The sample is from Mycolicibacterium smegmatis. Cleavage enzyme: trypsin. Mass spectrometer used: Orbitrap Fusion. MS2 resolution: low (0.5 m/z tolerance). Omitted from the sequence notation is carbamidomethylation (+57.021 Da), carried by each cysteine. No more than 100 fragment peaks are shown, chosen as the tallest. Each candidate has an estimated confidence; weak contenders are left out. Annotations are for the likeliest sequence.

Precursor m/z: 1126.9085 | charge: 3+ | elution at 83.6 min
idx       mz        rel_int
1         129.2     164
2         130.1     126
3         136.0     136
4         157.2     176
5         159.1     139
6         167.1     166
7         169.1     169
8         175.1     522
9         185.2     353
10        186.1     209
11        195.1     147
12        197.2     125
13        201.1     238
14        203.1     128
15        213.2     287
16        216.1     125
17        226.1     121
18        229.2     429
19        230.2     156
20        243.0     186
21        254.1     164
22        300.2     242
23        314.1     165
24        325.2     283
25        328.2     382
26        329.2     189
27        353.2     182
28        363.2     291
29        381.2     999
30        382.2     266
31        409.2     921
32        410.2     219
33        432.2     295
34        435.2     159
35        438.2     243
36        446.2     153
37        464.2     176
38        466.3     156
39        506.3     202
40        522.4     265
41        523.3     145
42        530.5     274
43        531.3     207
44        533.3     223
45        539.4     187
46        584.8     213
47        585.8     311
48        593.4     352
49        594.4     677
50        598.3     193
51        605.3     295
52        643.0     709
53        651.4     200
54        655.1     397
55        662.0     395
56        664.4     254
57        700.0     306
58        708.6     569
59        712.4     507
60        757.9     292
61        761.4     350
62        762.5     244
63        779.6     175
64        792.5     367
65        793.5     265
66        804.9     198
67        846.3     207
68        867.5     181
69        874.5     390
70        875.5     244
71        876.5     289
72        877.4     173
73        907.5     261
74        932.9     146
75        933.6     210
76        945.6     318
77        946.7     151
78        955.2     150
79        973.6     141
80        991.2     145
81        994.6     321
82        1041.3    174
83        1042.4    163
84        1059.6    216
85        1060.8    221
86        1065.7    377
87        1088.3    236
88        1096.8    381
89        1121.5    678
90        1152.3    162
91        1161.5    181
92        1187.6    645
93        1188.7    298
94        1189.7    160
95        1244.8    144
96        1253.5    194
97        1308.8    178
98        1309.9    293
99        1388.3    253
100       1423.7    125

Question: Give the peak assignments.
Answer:
m/z 175.1: y(1)
m/z 435.2: y(3)
m/z 522.4: y(4)
m/z 593.4: y(5)
m/z 664.4: y(6)
m/z 792.5: y(7)
m/z 907.5: y(8)
m/z 994.6: y(9)
m/z 1065.7: y(10)
m/z 533.3: y(10) 2+
m/z 1308.8: y(12)
m/z 1423.7: y(13)
m/z 712.4: y(13) 2+
m/z 876.5: y(17) 2+
m/z 1096.8: y(21) 2+
m/z 1253.5: y(24) 2+
m/z 1309.9: y(25) 2+
m/z 409.2: b(4)
m/z 506.3: b(5)
m/z 605.3: b(6)
m/z 761.4: b(8)
m/z 874.5: b(9)
m/z 945.6: b(10)
m/z 1059.6: b(11)
m/z 530.5: b(11) 2+
m/z 1187.6: b(12)
m/z 594.4: b(12) 2+
m/z 643.0: b(13) 2+
m/z 708.6: b(14) 2+
m/z 157.2: y(1)-H2O
m/z 381.2: b(8) 2+ or a(4)
m/z 410.2: b(4) isotope
m/z 875.5: b(9) isotope
m/z 946.7: b(10) isotope
m/z 1188.7: b(12) isotope

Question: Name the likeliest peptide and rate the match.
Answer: VDGHPVGVIANQPMVLSGAIDNEASDKAASFIR, 0.99

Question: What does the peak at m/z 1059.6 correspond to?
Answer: It is b(11) at m/z 1059.6: the first 11 residues (VDGHPVGVIAN), charge 1+.

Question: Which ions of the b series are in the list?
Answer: b4, b5, b6, b8, b9, b10, b11, b12, b13 and b14.